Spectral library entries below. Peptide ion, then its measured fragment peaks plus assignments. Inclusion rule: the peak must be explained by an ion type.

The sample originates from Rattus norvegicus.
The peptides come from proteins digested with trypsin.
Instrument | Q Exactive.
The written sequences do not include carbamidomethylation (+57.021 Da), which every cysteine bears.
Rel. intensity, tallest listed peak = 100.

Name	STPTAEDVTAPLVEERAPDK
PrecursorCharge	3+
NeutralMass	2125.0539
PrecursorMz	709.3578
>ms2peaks
147.113	7% y1+
161.092	11% a2+
171.113	20% TP-CO internal
181.097	10% TP-H2O internal
183.149	8% PL-CO internal
189.087	9% b2+
199.108	22% TP internal
201.124	7% VT internal
211.144	6% PL internal
316.115	8% AED internal
359.193	6% y3+
369.177	6% b4-H2O+
399.189	10% PTAE internal
514.215	19% PTAED internal
586.329	7% y5+
715.370	12% y6+
844.414	33% y7+
943.482	29% y8+
1056.566	15% y9+
1153.618	100% y10+
1224.656	21% y11+
1325.704	47% y12+
1424.775	17% y13+
1539.797	18% y14+
1668.843	22% y15+
1739.879	44% y16+
1840.933	31% y17+
1937.980	87% y18+
Match probability: 99%

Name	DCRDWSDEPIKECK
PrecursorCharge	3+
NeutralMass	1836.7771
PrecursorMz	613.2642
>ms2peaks
129.103	34% y1-H2O+
159.091	13% Imm-W
307.143	37% y2+
367.140	13% b5++
418.175	13% y3-H2O+
432.165	7% b3+
436.185	15% y3+
452.234	8% y7++
468.281	13% EPIK internal
564.283	42% y4+
659.348	8% y5-H2O+
677.365	24% y5+
774.416	71% y6+
820.302	35% b6+
935.333	100% b7+
1018.485	9% y8+
1064.383	48% b8+
Match probability: 99%